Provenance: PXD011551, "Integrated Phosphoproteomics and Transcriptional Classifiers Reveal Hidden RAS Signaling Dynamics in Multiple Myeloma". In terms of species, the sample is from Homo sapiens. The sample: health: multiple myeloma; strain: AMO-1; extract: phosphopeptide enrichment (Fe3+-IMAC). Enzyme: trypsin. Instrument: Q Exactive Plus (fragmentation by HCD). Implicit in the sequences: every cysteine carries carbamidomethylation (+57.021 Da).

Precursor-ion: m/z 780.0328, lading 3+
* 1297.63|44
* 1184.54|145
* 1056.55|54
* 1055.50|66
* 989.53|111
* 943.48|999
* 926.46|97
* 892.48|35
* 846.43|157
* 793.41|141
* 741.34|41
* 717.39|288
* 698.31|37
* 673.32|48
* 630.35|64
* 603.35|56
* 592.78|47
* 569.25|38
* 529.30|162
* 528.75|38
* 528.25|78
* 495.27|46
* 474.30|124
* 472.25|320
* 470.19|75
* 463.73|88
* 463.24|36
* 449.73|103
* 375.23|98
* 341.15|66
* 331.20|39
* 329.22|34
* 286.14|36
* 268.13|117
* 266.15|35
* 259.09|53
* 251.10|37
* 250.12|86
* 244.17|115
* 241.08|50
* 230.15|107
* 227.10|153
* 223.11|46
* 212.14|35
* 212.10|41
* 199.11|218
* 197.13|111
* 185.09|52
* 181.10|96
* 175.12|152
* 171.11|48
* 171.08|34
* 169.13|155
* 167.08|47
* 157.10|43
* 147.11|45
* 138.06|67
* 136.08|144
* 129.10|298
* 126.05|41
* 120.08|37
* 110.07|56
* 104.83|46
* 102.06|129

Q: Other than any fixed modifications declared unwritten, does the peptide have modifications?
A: Yes. Modification list: phosphorylation on S9.

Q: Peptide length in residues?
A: 21 amino acid residues.

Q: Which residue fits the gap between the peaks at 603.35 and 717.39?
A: Taking the difference yields 114.04, in agreement with asparagine (N), residue mass 114.04.

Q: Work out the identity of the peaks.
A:
  175.12 y1
  375.23 y3
  474.30 y4
  603.35 y5
  717.39 y6
  846.43 y7
  943.48 y8
  472.25 y8 2+
  230.15 b2
  329.22 b3
  673.32 b7
  698.31 b13 2+
  463.24 y8-H2O 2+
  212.14 b2-H2O
  926.46 b10-H3PO4
  463.73 b10-H3PO4 2+
  1055.50 b11-H3PO4
  528.25 b11-H3PO4 2+
  1184.54 b12-H3PO4
  592.78 b12-H3PO4 2+
  1297.63 b13-H3PO4
  129.10 int. VG-CO
  157.10 int. VG
  199.11 int. PE-CO
  227.10 int. PE
  241.08 int. EE-H2O
  259.09 int. EE
  286.14 int. GDL
  341.15 int. PEN
  470.19 int. PENE
  569.25 int. PENEV
  102.06 imm E

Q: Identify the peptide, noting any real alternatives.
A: TKVGDGDLS[Phospho]AEEIPENEVSLR
Probability correct: 99%
Not ruled out: -

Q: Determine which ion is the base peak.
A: m/z 943.48 is labelled y8, which refers to the last 8 residues (PENEVSLR), charge 1+.